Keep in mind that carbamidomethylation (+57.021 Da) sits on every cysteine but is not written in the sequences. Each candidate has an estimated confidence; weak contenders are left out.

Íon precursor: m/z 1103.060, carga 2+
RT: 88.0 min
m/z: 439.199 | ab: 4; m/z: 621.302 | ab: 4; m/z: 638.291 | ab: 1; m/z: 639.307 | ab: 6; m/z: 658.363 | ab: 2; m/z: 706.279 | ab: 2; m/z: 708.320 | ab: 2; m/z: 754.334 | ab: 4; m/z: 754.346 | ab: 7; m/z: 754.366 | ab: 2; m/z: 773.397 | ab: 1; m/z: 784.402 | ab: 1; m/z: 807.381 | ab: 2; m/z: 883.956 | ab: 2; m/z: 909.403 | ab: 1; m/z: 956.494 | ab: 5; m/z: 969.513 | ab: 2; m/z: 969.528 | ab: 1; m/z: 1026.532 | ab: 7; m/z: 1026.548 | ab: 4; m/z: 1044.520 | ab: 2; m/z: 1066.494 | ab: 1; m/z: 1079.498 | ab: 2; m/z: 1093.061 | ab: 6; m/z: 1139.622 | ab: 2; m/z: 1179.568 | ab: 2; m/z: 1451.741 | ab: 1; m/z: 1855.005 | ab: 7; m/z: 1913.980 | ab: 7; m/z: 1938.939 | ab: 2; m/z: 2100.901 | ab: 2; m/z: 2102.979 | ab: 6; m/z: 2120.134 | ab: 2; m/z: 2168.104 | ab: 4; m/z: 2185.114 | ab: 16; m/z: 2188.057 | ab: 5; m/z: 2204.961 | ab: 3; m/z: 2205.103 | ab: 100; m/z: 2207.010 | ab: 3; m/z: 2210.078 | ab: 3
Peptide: YQFTVDPTNIGPVDSPLWR
Confidence in the match: high
PTMs: none; Molecular formula: C102H149N25O30; Backbone bonds with an ion: 9 of 18; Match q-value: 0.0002; Neutral mass: 2204.105 Da; Residues the ladder does not order: Y1-Q2, T4-V5, P7-N9, P12-V13, S15-R19
Fragment matches: y5 (658.363); y6 (773.397); y8 (969.513); y9 (1026.532); y10 (1139.622); y13 (1451.741); y16++ (883.956); y17 (1913.980); b3 (439.199); b5 (639.307); b6 (754.346); b9 (1066.494); b10 (1179.568); b5-H2O (621.302); parent (2205.103)

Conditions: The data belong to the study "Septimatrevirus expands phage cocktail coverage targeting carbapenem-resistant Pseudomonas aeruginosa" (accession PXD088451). The peptides come from proteins digested with trypsin. For these measurements the instrument was timsTOF HT.